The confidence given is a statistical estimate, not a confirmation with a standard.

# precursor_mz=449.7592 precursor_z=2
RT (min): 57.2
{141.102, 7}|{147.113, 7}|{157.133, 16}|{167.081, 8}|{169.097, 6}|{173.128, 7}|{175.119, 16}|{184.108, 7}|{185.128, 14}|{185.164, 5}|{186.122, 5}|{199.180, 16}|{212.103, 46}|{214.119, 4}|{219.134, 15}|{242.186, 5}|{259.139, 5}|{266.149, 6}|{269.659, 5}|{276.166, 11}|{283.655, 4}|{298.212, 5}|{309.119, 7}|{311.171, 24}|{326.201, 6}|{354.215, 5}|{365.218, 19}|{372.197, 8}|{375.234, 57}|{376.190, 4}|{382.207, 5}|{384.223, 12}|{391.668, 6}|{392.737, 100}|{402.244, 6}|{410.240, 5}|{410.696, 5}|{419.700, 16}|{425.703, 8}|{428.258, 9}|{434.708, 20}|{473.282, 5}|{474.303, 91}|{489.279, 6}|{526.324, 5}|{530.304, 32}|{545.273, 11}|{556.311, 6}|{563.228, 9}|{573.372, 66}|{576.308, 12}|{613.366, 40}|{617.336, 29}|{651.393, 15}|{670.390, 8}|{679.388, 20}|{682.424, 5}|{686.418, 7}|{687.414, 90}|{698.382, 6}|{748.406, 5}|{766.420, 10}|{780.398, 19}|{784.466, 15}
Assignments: 175.119: y1, 184.108: a2, 186.122: internal-NV-28, 212.103: b2, 214.119: internal-NV, 259.139: y2-17, 276.166: y2, 298.212: internal-VVV, 309.119: b3-17, 311.171: internal-PNV, 375.234: y3, 384.223: y7-17^2, 392.737: y7^2, 410.240: internal-PNVV, 474.303: y4, 573.372: y5, 670.390: y6-17, 687.414: y6, 784.466: y7
Assignment: (+43.01)-APNVVVTR [0.99]
Formula: C38H67N13O12; Intensity explained: 55%; From protein: Rho GDP-dissociation inhibitor 2 (ARHGDIB, P52566); Protein's organism: Homo sapiens; Order taken from the database: none

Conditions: The specimen is from Homo sapiens. Sample conditions: strain: NB4; material: cells; medium: RPMI-1640; method: label-free nanoLC-MS/MS, Q Exactive, Top10 HCD. The digesting enzyme was trypsin. Fragment ions were generated by HCD.